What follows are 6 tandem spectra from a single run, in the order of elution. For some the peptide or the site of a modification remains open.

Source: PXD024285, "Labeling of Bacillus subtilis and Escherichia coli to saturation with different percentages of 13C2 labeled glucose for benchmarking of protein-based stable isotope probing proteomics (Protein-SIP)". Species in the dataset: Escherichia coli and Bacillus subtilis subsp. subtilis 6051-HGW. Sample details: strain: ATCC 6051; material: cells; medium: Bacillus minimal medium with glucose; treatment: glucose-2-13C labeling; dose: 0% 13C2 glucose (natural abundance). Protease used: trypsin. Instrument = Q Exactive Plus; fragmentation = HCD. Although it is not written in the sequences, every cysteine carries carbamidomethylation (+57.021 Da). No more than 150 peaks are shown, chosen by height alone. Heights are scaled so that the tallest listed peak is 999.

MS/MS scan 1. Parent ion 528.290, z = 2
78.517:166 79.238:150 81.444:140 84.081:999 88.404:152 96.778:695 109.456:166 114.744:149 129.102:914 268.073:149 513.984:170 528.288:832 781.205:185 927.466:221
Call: KSGSSVYTVK (low)
Fragment matches: 84.081: imm K-NH3, 129.102: y1-H2O+, 528.288: precursor++, 927.466: y9+

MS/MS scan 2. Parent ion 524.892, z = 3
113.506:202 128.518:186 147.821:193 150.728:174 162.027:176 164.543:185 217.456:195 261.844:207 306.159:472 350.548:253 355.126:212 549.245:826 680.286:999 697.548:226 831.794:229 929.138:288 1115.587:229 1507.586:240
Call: SDKTDSSTAMQDMR (low)
Fragment matches: 306.159: y2+, 549.245: y4+, 680.286: y5+

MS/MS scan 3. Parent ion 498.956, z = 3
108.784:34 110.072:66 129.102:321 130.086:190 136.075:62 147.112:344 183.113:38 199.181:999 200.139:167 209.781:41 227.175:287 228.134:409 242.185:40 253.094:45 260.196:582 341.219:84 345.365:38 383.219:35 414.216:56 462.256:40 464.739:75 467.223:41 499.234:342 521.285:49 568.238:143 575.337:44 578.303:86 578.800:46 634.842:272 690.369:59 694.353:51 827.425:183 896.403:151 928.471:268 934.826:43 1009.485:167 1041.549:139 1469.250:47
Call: IIINITHDLSDLK (high)
Mods: none
Chemical formula: C67H115N17O21
Backbone bonds with an ion: 10 of 12
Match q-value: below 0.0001
Fragment matches: 110.072: imm H, 129.102: y1-H2O+, 130.086: y1-NH3+, 147.112: y1+, 199.181: a2+, 200.139: IN-CO internal, 227.175: b2+, 228.134: IN internal, 242.185: y2-H2O+, 253.094: HD internal, 260.196: y2+, 341.219: IIN internal, 414.216: y7++, 462.256: y4+, 464.739: y8++, 467.223: ITHD internal, 521.285: y9++, 575.337: y5+, 578.303: y10++, 578.800: y10++ isotope, 634.842: y11++, 690.369: y6+, 827.425: y7+, 928.471: y8+, 1041.549: y9+

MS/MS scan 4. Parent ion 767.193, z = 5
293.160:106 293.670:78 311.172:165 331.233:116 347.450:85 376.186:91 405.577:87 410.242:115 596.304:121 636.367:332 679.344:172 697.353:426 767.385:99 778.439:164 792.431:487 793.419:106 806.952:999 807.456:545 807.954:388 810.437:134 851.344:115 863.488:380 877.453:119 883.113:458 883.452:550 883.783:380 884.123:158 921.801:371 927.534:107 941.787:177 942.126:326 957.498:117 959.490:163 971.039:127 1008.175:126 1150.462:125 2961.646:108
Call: NPVVGETIFIDPGHGDQDSGAIGNGLLEKEVNLDIAK (fairly high)
Mods: none
Chemical formula: C167H267N45O58
Backbone bonds with an ion: 14 of 36
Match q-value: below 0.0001
Fragment matches: 293.160: b3-H2O+, 311.172: b3+, 331.233: y3+, 376.186: FID internal, 410.242: b4+, 596.304: b6+, 636.367: y11++, 679.344: b7-H2O+, 697.353: b7+, 778.439: y14++, 792.431: b8-H2O+, 793.419: b8-NH3+, 806.952: y15++, 807.456: y15++ isotope, 807.954: y15++ 2nd isotope, 810.437: b8+, 863.488: y16++, 883.113: y26+++, 883.452: y26+++ isotope, 883.783: y26+++ 2nd isotope, 884.123: y26+++ 3rd isotope, 927.534: y18++, 957.498: b9+, 971.039: y19++, 1008.175: y29+++

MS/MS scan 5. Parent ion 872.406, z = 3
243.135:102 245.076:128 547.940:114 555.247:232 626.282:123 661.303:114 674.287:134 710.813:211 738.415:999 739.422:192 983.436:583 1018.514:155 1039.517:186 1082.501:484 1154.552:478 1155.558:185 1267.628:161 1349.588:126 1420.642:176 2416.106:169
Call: VSAGEDDTSKDMLALVDELASM[Oxidation]SSK (fairly high)
Mods: oxidation on M22
Chemical formula: C106H179N27O45S2
Backbone bonds with an ion: 6 of 24
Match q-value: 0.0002
Fragment matches: 243.135: EL internal, 245.076: ED internal, 555.247: y5+, 626.282: y6+, 710.813: b14++, 983.436: y9+, 1082.501: y10+, 1349.588: b13+, 1420.642: b14+

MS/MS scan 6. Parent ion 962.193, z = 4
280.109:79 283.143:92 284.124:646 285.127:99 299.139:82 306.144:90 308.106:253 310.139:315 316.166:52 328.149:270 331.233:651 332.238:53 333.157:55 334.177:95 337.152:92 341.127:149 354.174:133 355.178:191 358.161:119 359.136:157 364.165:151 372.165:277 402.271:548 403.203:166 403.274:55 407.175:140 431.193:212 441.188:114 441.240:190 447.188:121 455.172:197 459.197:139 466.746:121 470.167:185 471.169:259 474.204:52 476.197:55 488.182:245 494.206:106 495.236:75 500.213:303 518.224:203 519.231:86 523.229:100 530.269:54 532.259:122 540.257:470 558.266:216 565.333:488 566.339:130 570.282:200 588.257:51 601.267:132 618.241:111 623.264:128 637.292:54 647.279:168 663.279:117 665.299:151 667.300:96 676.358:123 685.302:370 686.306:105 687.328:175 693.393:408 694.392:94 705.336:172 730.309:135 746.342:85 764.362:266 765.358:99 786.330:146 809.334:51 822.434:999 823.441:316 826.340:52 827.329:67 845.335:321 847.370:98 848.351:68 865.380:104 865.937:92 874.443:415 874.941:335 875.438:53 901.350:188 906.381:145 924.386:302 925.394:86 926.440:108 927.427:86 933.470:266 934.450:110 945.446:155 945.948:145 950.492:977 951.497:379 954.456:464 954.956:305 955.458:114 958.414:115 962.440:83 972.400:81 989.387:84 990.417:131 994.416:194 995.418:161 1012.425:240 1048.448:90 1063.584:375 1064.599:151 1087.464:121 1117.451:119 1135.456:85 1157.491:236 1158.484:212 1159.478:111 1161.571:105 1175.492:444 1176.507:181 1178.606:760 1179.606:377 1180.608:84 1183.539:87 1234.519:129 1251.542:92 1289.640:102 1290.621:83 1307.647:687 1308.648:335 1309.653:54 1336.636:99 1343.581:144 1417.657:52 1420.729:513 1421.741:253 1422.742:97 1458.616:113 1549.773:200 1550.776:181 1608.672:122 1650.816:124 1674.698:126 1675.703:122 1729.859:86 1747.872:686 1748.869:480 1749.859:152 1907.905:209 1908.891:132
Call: GQWSVFCFYPADFSFVCPTELEDLQEQYAALK (high)
Mods: only the fixed ones
Chemical formula: C178H249N39O53S2
Backbone bonds with an ion: 22 of 31
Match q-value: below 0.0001
Fragment matches: 280.109: FC-CO internal, 284.124: PAD internal, 285.127: PAD internal isotope, 306.144: YAA internal, 308.106: FC internal, 310.139: PTE-H2O internal, 316.166: SVF-H2O internal, 328.149: PTE internal, 331.233: y3+, 332.238: y3+ isotope, 334.177: SVF internal, 341.127: CPT-H2O internal, 358.161: LED internal, 359.136: CPT internal, 372.165: b3+, 402.271: y4+, 403.203: y7-NH3++, 403.274: y4+ isotope, 407.175: VFC internal, 431.193: PADF internal, 441.188: b4-H2O+, 447.188: YPAD internal, 455.172: FCF internal, 459.197: b4+, 466.746: y8-H2O++, 471.169: CFY internal, 488.182: CPTE internal, 494.206: SVFC internal, 518.224: PADFS internal, 519.231: PADFS internal isotope, 530.269: a5+, 540.257: b5-H2O+, 558.266: b5+, 565.333: y5+, 566.339: y5+ isotope, 618.241: FCFY internal, 676.358: y6-NH3+, 685.302: PTELED internal, 686.306: PTELED internal isotope, 687.328: b6-H2O+, 693.393: y6+, 694.392: y6+ isotope, 705.336: b6+, 822.434: y7+, 823.441: y7+ isotope, 874.443: y15++, 874.941: y15++ isotope, 875.438: y15++ 2nd isotope, 933.470: y8-NH3+, 945.446: y16-H2O++, 945.948: y16-H2O++ isotope, 950.492: y8+, 951.497: y8+ isotope, 954.456: y16++, 954.956: y16++ isotope, 955.458: y16++ 2nd isotope, 994.416: b8-H2O+, 995.418: b8-H2O+ isotope, 1012.425: b8+, 1063.584: y9+, 1157.491: b9-H2O+, 1161.571: y10-NH3+, 1175.492: b9+, 1178.606: y10+, 1179.606: y10+ isotope, 1180.608: y10+ 2nd isotope, 1289.640: y11-H2O+, 1290.621: y11-NH3+, 1307.647: y11+, 1308.648: y11+ isotope, 1309.653: y11+ 2nd isotope, 1343.581: b11+, 1417.657: y24++, 1420.729: y12+, 1421.741: y12+ isotope, 1422.742: y12+ 2nd isotope, 1458.616: b12+, 1549.773: y13+, 1550.776: y13+ isotope, 1650.816: y14+, 1674.698: b14-H2O+, 1675.703: b14-H2O+ isotope, 1729.859: y15-H2O+, 1747.872: y15+, 1748.869: y15+ isotope, 1749.859: y15+ 2nd isotope, 1907.905: y16+